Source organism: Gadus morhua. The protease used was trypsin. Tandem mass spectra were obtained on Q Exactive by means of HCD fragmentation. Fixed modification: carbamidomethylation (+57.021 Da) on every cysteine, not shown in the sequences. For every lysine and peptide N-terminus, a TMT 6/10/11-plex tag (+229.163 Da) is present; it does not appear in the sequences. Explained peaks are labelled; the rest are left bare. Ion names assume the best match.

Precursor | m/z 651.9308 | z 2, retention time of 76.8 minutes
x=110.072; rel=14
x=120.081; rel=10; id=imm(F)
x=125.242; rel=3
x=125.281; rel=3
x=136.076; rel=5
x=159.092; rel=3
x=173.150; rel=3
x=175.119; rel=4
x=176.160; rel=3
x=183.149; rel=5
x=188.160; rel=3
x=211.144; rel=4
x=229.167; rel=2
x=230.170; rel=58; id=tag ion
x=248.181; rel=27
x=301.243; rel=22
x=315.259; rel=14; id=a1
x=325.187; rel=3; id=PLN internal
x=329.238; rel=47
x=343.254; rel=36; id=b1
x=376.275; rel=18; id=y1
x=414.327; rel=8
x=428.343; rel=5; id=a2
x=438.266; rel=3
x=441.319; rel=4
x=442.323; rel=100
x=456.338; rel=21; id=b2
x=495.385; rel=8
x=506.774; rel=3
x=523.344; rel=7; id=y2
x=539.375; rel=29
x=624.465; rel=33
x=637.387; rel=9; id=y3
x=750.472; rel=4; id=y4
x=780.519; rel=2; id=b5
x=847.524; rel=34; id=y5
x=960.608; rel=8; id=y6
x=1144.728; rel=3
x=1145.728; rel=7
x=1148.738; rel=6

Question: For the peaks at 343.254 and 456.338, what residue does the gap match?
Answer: The observed gap, 113.084, agrees with the residue mass of leucine or isoleucine (L/I), 113.084.

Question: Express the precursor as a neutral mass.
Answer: Using (m/z − 1.00728) × 2, the mass is 1301.847 Da.

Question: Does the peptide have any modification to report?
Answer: Modifications to report: none.

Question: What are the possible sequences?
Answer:
1. LLPLNFK 99%